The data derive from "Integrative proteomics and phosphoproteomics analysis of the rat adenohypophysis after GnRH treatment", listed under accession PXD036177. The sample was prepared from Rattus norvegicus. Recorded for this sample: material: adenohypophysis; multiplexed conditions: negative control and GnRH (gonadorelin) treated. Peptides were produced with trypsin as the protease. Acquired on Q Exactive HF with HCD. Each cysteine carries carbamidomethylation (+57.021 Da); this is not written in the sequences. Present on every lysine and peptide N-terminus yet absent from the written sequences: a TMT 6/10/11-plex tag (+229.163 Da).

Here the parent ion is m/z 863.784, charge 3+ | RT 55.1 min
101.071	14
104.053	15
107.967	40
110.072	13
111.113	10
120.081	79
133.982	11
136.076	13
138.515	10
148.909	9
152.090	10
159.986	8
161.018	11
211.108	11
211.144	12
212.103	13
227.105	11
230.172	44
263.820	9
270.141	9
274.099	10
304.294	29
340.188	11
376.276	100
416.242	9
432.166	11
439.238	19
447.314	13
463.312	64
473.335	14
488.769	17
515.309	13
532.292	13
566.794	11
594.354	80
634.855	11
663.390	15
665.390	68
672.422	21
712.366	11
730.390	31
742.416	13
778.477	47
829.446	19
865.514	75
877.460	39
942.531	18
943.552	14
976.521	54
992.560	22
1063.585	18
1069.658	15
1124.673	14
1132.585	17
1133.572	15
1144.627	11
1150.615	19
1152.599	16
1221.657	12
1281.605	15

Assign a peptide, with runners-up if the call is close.
- N[Deamidated]AVSQFVSSMSASADVLAMSK - fairly high, 95%

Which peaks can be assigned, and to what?
101.071 (imm(Q)) | 104.053 (imm(M)) | 120.081 (imm(F)) | 230.172 (whole tag) | 376.276 (y1) | 416.242 (b2) | 463.312 (y2) | 515.309 (b3) | 594.354 (y3) | 665.390 (y4) | 730.390 (b5) | 778.477 (y5) | 877.460 (b6) | 976.521 (b7) | 992.560 (y7) | 1063.585 (y8) | 1132.585 (b9-18) | 1133.572 (b9-17) | 1150.615 (b9) | 1221.657 (y10)